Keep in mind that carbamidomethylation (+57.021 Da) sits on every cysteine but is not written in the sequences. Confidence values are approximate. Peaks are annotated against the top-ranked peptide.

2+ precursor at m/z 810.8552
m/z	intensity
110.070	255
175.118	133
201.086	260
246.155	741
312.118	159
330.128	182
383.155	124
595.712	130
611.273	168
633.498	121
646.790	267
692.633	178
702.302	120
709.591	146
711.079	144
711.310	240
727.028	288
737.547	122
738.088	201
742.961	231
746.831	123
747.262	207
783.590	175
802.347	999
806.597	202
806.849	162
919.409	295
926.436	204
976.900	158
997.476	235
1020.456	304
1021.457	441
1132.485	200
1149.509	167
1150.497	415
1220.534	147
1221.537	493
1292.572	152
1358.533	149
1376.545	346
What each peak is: {"175.118": "y1 +R", "246.155": "y2 +A", "919.409": "y8", "1020.456": "y9 +T", "1220.534": "y11 +AE", "201.086": "b2 +EA", "330.128": "b3 +E", "312.118": "b3-H2O", "383.155": "b4-H2O"}
ID: EAEAAETGEKDEDAR [secure, 99%]
Modifications: none
Molecular formula: C63H101N19O31
Theoretical neutral mass: 1619.6911 Da
Explained intensity: 24%
Residues the ladder does not order: E1-A2, A5-E6, G8-D13

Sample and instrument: Sample source (organism): Toxoplasma gondii ME49. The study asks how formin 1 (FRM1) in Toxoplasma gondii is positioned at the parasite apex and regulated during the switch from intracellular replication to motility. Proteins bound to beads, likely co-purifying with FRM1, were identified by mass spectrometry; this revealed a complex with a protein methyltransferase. Sample details: strain: ME49; extract: in-gel tryptic digest. Digest: trypsin. The mass spectrometer used for acquisition was Orbitrap Eclipse.